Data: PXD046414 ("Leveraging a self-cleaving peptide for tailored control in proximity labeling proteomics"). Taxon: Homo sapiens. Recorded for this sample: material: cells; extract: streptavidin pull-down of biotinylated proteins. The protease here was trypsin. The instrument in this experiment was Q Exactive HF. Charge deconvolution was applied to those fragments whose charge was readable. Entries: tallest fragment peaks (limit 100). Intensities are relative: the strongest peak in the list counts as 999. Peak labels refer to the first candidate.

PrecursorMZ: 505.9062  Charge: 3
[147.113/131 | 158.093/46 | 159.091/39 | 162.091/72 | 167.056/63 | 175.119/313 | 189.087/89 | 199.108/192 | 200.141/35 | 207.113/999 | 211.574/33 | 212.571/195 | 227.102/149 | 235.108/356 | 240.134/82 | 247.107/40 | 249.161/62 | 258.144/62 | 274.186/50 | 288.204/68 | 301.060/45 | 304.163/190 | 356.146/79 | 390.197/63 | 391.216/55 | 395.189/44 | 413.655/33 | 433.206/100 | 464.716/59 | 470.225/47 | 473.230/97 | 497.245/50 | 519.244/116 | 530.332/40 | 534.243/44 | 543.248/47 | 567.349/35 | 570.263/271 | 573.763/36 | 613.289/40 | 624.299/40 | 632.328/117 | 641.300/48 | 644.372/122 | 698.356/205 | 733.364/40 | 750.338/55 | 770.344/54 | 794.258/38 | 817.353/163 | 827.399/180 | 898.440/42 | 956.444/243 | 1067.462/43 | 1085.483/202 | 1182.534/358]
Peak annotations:
175.12,y1 +R
304.16,y2 +E
433.21,y3 +E
570.26,y4 +H
698.36,y5 +K
827.40,y6 +E
956.44,y7 +E
1085.48,y8 +E
543.25,y8^2
1182.53,y9 +P
641.30,y10^2 +V
235.11,b2 +SF
158.09,y1-17
1067.46,y8-18
534.24,y8-18^2
207.11,a2
199.11,int PE-28
227.10,int PE
240.13,int EK-18
258.14,int EK
356.15,int PEE
750.34,int PEEEKH
Candidates, best first: {"SFVPEEEKHEER": "99%"}
Mods: none
Calculated mass: 1514.7001 Da
Matched intensity: 65%
Bonds covered: 10 of 11
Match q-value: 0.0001
Organism: Homo sapiens